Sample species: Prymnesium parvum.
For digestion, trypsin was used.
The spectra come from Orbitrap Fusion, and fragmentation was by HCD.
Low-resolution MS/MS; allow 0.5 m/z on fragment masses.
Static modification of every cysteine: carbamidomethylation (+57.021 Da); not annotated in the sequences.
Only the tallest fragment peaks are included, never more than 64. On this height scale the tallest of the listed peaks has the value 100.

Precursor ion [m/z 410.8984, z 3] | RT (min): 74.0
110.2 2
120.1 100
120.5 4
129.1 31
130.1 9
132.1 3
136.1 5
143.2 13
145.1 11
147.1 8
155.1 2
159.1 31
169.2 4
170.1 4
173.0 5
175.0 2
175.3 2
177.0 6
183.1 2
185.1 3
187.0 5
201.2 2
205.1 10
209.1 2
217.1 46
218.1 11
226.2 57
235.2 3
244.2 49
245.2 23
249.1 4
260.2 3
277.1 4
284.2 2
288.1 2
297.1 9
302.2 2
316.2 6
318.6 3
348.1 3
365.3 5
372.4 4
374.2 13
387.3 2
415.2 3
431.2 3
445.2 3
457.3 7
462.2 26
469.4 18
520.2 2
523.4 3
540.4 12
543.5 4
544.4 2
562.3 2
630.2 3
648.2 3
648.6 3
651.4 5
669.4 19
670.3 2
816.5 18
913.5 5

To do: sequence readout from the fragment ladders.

The precursor sits at m/z 410.8984 with charge 3+, so the neutral mass is 1229.673 Da.

y series | from C-terminus | start H2O + H+ (19.018):
y1 147.1: +128.1 = K/Q
y2 244.2: +97.1 = P
y3 372.4: +128.2 = K/Q
y4 469.4: +97.0 = P
y5 540.4: +71.0 = A
y6 669.4: +129.0 = E
y7 816.5: +147.1 = F
y8 913.5: +97.0 = P
Going from the last y ion to the whole peptide (MH+): 317.2 = possibly M + W

Here is the b series, read from the N-terminus and starting from a proton (1.007):
b2 205.1: +204.1 = possibly F + G, or G + M(+15.99)
b4 415.2: +210.1 = possibly L/I + P
b5 562.3: +147.1 = F

The complement of y 913.5 lies 113.1 from b 205.1: L/I

The steps fix [204.1 Da]LPFEAP(K/Q)P(K/Q), where a mass stands for residues that they leave open. Read L as L or I.

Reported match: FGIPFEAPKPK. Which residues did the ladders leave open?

Gap 204.1 -> FG (204.090)
Its calculated mass is 1229.681 Da, and the precursor gives 1229.673.

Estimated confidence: 99%
Ion assignments:
- 147.1: y1
- 244.2: y2
- 372.4: y3
- 469.4: y4
- 235.2: y4²⁺
- 540.4: y5
- 669.4: y6
- 816.5: y7
- 913.5: y8
- 457.3: y8²⁺
- 205.1: b2
- 415.2: b4
- 562.3: b5
- 129.1: y1-H2O
- 226.2: y2-H2O
- 523.4: y5-NH3
- 651.4: y6-H2O
- 387.3: a4
- 120.1: immonium F
- 670.3: y6+i